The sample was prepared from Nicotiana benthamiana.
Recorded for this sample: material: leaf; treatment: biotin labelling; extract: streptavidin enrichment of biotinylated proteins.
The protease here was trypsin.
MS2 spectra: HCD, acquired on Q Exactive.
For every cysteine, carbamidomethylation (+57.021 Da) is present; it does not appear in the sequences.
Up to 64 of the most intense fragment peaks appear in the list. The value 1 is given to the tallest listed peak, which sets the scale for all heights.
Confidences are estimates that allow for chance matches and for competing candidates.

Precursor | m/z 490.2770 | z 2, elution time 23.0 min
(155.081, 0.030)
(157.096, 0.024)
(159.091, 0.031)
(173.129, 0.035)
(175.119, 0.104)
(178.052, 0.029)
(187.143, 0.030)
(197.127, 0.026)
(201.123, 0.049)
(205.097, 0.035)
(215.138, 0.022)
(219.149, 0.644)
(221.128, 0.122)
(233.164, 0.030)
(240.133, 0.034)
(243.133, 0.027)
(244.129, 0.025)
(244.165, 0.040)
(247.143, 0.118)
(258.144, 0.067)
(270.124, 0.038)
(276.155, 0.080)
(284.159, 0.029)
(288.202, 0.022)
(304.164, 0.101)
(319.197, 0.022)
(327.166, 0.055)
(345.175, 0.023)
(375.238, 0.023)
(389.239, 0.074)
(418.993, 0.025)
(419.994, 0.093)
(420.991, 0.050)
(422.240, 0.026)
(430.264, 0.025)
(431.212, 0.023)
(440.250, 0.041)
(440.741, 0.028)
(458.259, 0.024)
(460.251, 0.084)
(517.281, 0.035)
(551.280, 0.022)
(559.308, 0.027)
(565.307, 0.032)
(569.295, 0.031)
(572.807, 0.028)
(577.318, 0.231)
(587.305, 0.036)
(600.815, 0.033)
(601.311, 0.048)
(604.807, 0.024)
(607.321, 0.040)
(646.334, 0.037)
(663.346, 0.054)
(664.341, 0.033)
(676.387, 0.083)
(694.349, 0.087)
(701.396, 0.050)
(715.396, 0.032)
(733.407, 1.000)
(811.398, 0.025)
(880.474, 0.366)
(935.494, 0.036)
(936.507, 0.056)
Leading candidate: VFGVSTLEK - 0.99
Modifications: none | Mass error: +0.9 ppm | Matched intensity: 64% | Residues the ladder does not order: S5-T6, E8-K9
Fragment ions:
(155.081, 0.030) ?
(157.096, 0.024) internal GV
(159.091, 0.031) ?
(173.129, 0.035) ?
(175.119, 0.104) ?
(178.052, 0.029) ?
(187.143, 0.030) internal TL-CO
(197.127, 0.026) internal TL-H2O
(201.123, 0.049) ?
(205.097, 0.035) internal FG
(215.138, 0.022) internal TL
(219.149, 0.644) a2
(221.128, 0.122) ?
(233.164, 0.030) ?
(240.133, 0.034) ?
(243.133, 0.027) internal LE
(244.129, 0.025) internal GVS
(244.165, 0.040) ?
(247.143, 0.118) b2
(258.144, 0.067) y2-H2O
(270.124, 0.038) ?
(276.155, 0.080) y2
(284.159, 0.029) ?
(288.202, 0.022) ?
(304.164, 0.101) b3
(319.197, 0.022) ?
(327.166, 0.055) ?
(345.175, 0.023) internal GVST
(375.238, 0.023) ?
(389.239, 0.074) y3
(418.993, 0.025) ?
(419.994, 0.093) ?
(420.991, 0.050) ?
(422.240, 0.026) ?
(430.264, 0.025) ?
(431.212, 0.023) internal STLE
(440.250, 0.041) ?
(440.741, 0.028) y8^2
(458.259, 0.024) ?
(460.251, 0.084) ?
(517.281, 0.035) ?
(551.280, 0.022) ?
(559.308, 0.027) y5-H2O
(565.307, 0.032) ?
(569.295, 0.031) ?
(572.807, 0.028) ?
(577.318, 0.231) y5
(587.305, 0.036) ?
(600.815, 0.033) ?
(601.311, 0.048) ?
(604.807, 0.024) ?
(607.321, 0.040) ?
(646.334, 0.037) ?
(663.346, 0.054) ?
(664.341, 0.033) ?
(676.387, 0.083) y6
(694.349, 0.087) ?
(701.396, 0.050) ?
(715.396, 0.032) y7-H2O
(733.407, 1.000) y7
(811.398, 0.025) ?
(880.474, 0.366) y8
(935.494, 0.036) ?
(936.507, 0.056) ?